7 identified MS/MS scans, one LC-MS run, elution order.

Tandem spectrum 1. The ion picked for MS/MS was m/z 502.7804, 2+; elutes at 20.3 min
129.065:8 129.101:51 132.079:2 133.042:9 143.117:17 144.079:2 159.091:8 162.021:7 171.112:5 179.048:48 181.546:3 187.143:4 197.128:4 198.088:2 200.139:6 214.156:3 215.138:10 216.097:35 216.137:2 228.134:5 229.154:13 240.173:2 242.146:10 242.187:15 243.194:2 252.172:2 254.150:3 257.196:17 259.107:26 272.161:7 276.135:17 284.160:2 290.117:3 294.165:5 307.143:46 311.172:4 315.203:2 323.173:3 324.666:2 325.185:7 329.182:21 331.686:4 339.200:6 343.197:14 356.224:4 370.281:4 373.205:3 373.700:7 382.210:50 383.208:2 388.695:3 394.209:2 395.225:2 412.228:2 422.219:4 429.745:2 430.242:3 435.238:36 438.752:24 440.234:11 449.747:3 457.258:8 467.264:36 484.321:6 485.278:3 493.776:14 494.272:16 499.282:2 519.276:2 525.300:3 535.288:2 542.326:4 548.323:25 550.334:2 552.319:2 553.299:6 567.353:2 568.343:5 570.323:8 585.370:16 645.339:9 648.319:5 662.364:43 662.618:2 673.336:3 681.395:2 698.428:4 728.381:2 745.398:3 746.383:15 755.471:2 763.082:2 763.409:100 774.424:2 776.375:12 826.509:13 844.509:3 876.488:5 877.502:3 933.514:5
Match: AGITNLKKC(+57.02)
Assignment confidence: high
Mods: carbamidomethylation on C9 | Calculated mass: 1003.5485 Da | Mass error: -2.2 ppm | From protein: Lactotransferrin (LTF, P02788) | Observed mass: 1003.546 Da
What each peak is: b_2 (129.065), immonium C(cam) (133.042), internal-GI-CO (143.117), internal-GI (171.112), y_1 (179.048), internal-IT-CO (187.143), internal-IT-H2O (197.128), internal-TN-H2O (198.088), internal-NL-CO (200.139), a_3 (214.156), internal-IT (215.138), internal-TN (216.097), internal-NL (228.134), b_3 (242.146), internal-LK (242.187), internal-GIT-H2O (254.150), internal-KK (257.196), internal-GIT (272.161), y_2-NH3 (290.117), y_2 (307.143), internal-ITN-H2O (311.172), a_4 (315.203), y_5-NH3++ (323.173), b_4-H2O (325.185), internal-ITN (329.182), y_5++ (331.686), b_4 (343.197), internal-LKK (370.281), y_6-H2O++ (373.205), y_6-NH3++ (373.700), y_6++ (382.210), y_7-H2O++ (429.745), y_7-NH3++ (430.242), y_3 (435.238), y_7++ (438.752), y_8++ (467.264), internal-NLKK (484.321), prec-H2O++ (493.776), prec-NH3++ (494.272), a_6 (542.326), y_4 (548.323), b_6-H2O (552.319), b_6-NH3 (553.299), b_6 (570.323), y_5-NH3 (645.339), y_5 (662.364), b_7-NH3 (681.395), b_7 (698.428), y_6-H2O (745.398), y_6-NH3 (746.383), y_6 (763.409), b_8 (826.509), y_7 (876.488), y_8 (933.514)

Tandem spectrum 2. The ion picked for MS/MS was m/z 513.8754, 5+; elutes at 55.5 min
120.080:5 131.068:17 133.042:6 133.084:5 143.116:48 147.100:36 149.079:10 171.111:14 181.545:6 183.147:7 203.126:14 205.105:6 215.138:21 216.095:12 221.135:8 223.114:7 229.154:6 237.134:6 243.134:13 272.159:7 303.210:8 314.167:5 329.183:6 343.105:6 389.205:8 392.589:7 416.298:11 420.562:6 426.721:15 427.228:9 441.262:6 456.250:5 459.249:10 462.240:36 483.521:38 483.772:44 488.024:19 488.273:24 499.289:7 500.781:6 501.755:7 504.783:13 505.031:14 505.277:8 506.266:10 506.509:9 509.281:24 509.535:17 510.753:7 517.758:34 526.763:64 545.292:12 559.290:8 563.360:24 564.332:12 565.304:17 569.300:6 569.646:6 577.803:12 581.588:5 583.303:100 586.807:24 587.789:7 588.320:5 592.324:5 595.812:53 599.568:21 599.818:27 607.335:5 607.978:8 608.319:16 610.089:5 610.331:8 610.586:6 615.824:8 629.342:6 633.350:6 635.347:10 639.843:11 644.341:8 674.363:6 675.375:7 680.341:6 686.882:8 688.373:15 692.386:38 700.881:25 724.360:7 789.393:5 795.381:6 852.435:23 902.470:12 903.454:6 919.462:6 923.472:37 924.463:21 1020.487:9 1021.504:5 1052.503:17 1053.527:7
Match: GITNLKKC(+57.02)STSPLLEAC(+57.02)EFLRK
Assignment confidence: high
Mods: carbamidomethylation on C8 and carbamidomethylation on C17 | Calculated mass: 2564.3455 Da | Mass error: -1.9 ppm | From protein: Lactotransferrin (LTF, P02788) | Observed mass: 2564.341 Da
What each peak is: immonium F (120.080), immonium C(cam) (133.042), a_2 (143.116), b_2 (171.111), internal-IT (215.138), internal-TN (216.095), internal-LE (243.134), b_3 (272.159), y_2 (303.210), internal-LEA (314.167), internal-ITN (329.183), y_9+++ (389.205), y_3 (416.298), y_6++ (426.721), y_11+++ (459.249), y_7++ (462.240), b_5 (499.289), b_14+++ (505.277), y_8-H2O++ (517.758), y_8++ (526.763), y_4 (563.360), y_9++ (583.303), b_11-H2O++ (586.807), b_11++ (595.812), y_10++ (639.843), b_12++ (644.341), y_5-NH3 (675.375), y_11++ (688.373), b_13++ (700.881), y_6 (852.435), y_7 (923.472), y_8 (1052.503)

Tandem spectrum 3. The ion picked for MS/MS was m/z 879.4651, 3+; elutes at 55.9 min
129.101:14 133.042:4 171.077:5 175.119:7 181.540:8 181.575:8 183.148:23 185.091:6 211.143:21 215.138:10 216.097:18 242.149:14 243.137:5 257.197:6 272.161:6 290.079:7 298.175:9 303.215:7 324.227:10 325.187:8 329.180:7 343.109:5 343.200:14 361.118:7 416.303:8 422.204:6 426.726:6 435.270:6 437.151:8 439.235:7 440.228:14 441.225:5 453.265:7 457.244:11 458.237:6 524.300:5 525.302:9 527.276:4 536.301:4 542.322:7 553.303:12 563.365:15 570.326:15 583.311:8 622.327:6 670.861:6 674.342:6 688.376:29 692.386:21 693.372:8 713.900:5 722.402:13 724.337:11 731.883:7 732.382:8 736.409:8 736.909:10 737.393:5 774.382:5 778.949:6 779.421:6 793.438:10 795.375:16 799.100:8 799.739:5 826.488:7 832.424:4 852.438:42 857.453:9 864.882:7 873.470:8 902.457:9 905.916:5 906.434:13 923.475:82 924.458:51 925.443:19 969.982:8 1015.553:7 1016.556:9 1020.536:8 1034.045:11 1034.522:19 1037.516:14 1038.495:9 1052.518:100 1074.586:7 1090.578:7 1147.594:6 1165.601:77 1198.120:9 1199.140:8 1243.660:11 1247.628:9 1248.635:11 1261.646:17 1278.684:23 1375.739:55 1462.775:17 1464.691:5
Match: AGITNLKKC(+57.02)STSPLLEAC(+57.02)EFLRK
Assignment confidence: high
Mods: carbamidomethylation on C9 and carbamidomethylation on C18 | Calculated mass: 2635.3826 Da | Mass error: -3.5 ppm | From protein: Lactotransferrin (LTF, P02788) | Observed mass: 2635.373 Da
What each peak is: y_1-H2O (129.101), immonium C(cam) (133.042), internal-PL-CO (183.148), internal-SP (185.091), internal-PL (211.143), internal-IT (215.138), internal-TN (216.097), b_3 (242.149), internal-KK (257.197), internal-GIT (272.161), internal-C(+57.02)E (290.079), internal-SPL (298.175), y_2 (303.215), internal-PLL (324.227), b_4-H2O (325.187), internal-ITN (329.180), internal-EAC(+57.02)-H2O (343.109), b_4 (343.200), internal-EAC(+57.02) (361.118), y_3 (416.303), y_6++ (426.726), internal-C(+57.02)EF (437.151), b_5-H2O (439.235), b_5 (457.244), b_6-NH3 (553.303), y_4 (563.365), b_6 (570.326), y_9++ (583.311), b_12-H2O++ (622.327), b_13-H2O++ (670.861), y_11++ (688.376), y_12++ (731.883), y_12++ 13C (732.382), b_14++ (736.409), b_14++ 13C (736.909), y_6 (852.438), b_16++ (857.453), prec-H2O+++ (873.470), y_7-NH3 (906.434), y_7 (923.475), y_16++ (969.982), y_17++ (1034.045), y_8-H2O (1034.522), b_19++ (1037.516), y_8 (1052.518), y_18++ (1090.578), y_19++ (1147.594), y_9 (1165.601), y_20++ (1198.120), b_12-H2O (1243.660), b_12 (1261.646), y_10 (1278.684), y_11 (1375.739), y_12 (1462.775)

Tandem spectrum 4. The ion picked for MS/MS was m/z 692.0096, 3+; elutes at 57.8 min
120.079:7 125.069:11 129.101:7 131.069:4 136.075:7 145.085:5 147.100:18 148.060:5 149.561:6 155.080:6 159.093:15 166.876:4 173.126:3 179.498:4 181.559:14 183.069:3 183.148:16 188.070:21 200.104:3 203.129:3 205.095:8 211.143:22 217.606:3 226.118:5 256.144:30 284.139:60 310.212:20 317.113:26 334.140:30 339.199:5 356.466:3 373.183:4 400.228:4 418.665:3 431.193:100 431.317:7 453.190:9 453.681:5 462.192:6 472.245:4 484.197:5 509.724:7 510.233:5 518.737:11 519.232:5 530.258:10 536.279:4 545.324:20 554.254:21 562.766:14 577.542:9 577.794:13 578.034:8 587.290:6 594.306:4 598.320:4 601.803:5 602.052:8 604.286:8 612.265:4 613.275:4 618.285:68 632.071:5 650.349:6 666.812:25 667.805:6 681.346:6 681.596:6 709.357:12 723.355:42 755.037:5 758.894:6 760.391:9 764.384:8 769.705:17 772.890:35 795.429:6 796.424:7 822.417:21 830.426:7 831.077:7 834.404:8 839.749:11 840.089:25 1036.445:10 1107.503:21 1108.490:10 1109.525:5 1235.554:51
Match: SC(+57.02)HVQHSSLAQPLVVPWE
Assignment confidence: high
Mods: carbamidomethylation on C2 | Calculated mass: 2073.0102 Da | Mass error: -1.6 ppm | From protein: Zinc-alpha-2-glycoprotein (AZGP1, P25311) | Observed mass: 2073.007 Da
What each peak is: y_1 (148.060), immonium W (159.093), internal-PL-CO (183.148), internal-AQ (200.104), internal-PL (211.143), internal-QP (226.118), internal-PW-CO (256.144), internal-PW (284.139), internal-PLV (310.212), y_2 (334.140), y_3 (431.193), b_8-H2O++ (453.190), b_8-NH3++ (453.681), b_8++ (462.192), b_4 (484.197), b_9-H2O++ (509.724), b_9++ (518.737), y_4 (530.258), b_10++ (554.254), b_5 (612.265), b_11++ (618.285), b_12++ (666.812), b_13++ (723.355), b_14-NH3++ (764.384), b_14++ (772.890), b_15++ (822.417), b_9 (1036.445), b_10 (1107.503), b_11 (1235.554)

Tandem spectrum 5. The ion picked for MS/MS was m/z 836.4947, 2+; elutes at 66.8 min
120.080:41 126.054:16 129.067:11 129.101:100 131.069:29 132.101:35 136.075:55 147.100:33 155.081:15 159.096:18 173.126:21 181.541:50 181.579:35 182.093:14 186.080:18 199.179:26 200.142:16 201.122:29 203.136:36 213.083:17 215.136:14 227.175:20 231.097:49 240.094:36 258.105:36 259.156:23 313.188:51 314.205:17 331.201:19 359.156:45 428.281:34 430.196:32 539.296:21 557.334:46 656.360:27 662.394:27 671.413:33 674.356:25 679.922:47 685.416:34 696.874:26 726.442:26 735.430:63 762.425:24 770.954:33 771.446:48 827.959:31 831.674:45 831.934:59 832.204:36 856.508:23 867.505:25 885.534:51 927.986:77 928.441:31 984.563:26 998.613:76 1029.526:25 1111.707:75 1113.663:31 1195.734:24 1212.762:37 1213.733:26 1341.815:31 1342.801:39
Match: KSIVEKSILLTEQAL
Assignment confidence: high
Mods: none | Calculated mass: 1670.9818 Da | Mass error: -4.2 ppm | From protein: Extracellular glycoprotein lacritin (LACRT, Q9GZZ8) | Observed mass: 1670.975 Da
What each peak is: y_1 (132.101), y_2 (203.136), y_3-H2O (313.188), internal-SIL (314.205), y_3 (331.201), internal-TEQ (359.156), b_4 (428.281), internal-TEQA (430.196), b_5 (557.334), y_6-H2O (656.360), b_12-H2O++ (662.394), b_12++ (671.413), b_6 (685.416), b_13++ (735.430), b_14-NH3++ (762.425), b_14++ (770.954), b_8 (885.534), b_9 (998.613), b_10 (1111.707), b_11-NH3 (1195.734), b_11 (1212.762), b_12 (1341.815)

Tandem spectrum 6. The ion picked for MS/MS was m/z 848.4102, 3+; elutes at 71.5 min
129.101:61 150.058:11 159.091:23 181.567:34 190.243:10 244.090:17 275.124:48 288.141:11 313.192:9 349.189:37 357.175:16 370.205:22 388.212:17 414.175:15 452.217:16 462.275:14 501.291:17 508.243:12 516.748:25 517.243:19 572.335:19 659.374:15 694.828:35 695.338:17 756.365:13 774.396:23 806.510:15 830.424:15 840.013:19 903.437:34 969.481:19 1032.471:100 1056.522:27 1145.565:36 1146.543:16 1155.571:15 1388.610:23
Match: HHLLASDEEIQDVSGTWYLKAM
Assignment confidence: high
Mods: none | Calculated mass: 2542.2162 Da | Mass error: -2.9 ppm | Observed mass: 2542.209 Da
What each peak is: y_1 (150.058), immonium W (159.091), b_2 (275.124), y_3 (349.189), internal-IQD (357.175), b_3-H2O (370.205), b_3 (388.212), b_8++ (452.217), y_4 (462.275), b_4 (501.291), b_9++ (516.748), b_5 (572.335), b_6 (659.374), b_12++ (694.828), b_7-H2O (756.365), b_7 (774.396), b_8 (903.437), y_8 (969.481), b_9 (1032.471), y_9 (1056.522), b_10 (1145.565), y_10 (1155.571)

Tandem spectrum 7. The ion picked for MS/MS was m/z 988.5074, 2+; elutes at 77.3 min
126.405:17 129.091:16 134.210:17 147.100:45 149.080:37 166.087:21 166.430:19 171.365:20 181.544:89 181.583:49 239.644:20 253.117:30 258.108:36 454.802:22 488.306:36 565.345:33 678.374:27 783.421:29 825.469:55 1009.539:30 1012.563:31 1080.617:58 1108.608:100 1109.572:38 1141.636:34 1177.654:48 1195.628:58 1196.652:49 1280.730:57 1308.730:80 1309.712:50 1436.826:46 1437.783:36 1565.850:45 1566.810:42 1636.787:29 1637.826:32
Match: (-17.03)-QLSLPRFPSVSLQEASSF
Assignment confidence: fairly high
Mods: cyclisation to pyroglutamate on the N-terminus | Calculated mass: 1975.0051 Da | Mass error: -2.5 ppm | From protein: Proline-rich protein 4 (PRR4, Q16378) | Observed mass: 1975.000 Da
What each peak is: y_1 (166.087), y_2 (253.117), b_14++ (783.421), b_7 (825.469), b_9 (1009.539), a_10 (1080.617), b_10 (1108.608), b_11-H2O (1177.654), b_11 (1195.628), a_12 (1280.730), b_12 (1308.730), b_14 (1565.850)

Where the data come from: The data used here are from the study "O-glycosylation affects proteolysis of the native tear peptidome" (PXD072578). The sample under study is from Homo sapiens. Recorded for this sample: material: tear fluid; extract: endogenous peptides (10 kDa filtrate). The peptides were not produced by a protease digestion step. Note that the data were acquired on Orbitrap Eclipse with HCD fragmentation.